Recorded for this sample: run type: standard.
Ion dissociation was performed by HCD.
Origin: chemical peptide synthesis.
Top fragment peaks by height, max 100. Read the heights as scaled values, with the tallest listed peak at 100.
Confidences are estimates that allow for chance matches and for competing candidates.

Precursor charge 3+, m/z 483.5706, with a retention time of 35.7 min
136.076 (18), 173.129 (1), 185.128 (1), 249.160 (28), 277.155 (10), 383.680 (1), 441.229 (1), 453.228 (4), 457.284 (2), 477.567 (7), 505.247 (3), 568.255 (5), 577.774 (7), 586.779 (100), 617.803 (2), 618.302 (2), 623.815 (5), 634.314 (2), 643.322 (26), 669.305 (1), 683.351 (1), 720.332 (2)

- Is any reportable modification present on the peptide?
  No modification to report.

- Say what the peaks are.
  - 136.076: imm Y
- 249.160: a2
- 277.155: b2
- 383.680: y6 2+
- 441.229: b7 2+
- 453.228: y3
- 477.567: precursor-H2O 3+
- 505.247: y8 2+
- 568.255: y4
- 577.774: y9-H2O 2+
- 586.779: y9 2+
- 634.314: y10-H2O 2+
- 643.322: y10 2+
- 669.305: y5
- 683.351: b5

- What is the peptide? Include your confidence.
  * YLYRSPTDFMR - 99%

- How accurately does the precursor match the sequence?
  Error -1.3 ppm vs. calculated m/z 483.5712.